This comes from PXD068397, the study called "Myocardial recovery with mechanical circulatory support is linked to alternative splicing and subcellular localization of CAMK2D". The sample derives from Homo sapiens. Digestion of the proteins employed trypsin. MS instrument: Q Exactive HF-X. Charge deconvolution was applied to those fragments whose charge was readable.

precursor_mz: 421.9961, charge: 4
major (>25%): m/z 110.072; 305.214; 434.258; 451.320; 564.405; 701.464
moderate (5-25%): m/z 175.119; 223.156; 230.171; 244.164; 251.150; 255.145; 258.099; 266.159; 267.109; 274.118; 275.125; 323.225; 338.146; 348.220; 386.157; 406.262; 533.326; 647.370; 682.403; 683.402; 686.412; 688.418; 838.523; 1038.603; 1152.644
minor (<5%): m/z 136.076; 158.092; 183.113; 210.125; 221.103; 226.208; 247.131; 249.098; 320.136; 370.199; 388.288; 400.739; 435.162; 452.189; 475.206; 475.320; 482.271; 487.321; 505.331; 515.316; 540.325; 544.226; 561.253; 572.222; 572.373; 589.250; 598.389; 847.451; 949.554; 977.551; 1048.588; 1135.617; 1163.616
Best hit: (+304.21)-EVNAEHHIK(+304.21)
Match confidence: 99%
PTMs: a TMTpro tag on the N-terminus and a TMTpro tag on K9 | Molecular formula: C62[13C]14H123N17[15N]4O21 | Theoretical neutral mass: 1683.9553 Da | Intensity explained: 73% | Bonds covered: 7 of 8 | Protein match: Transport and Golgi organization protein 1 homolog (MIA3, Q5JRA6) | Location: 457-465 | Protein's organism: Homo sapiens | Precursor neutral mass: 1683.955 Da | Residues whose order the peaks leave open: A4-E5
Fragment matches: 110.07 [H immonium], 223.16 [int(HI-CO)], 247.13 [int(HH-CO)], 249.10 [int(EH-H2O)], 251.15 [int(HI)], 267.11 [int(EH)], 275.13 [int(HH)], 305.21 [intact tag], 320.14 [int(AEH-H2O)], 338.15 [int(AEH)], 406.26 [a1], 434.26 [b1], 451.32 [y1], 452.19 [int(NAEH)], 475.21 [int(AEHH)], 505.33 [a2], 515.32 [b2-H2O], 533.33 [b2], 564.41 [y2], 647.37 [b3], 701.46 [y3], 838.52 [y4], 847.45 [b5], 949.55 [y5-H2O], 1038.60 [y6], 1135.62 [y7-NH3], 1152.64 [y7]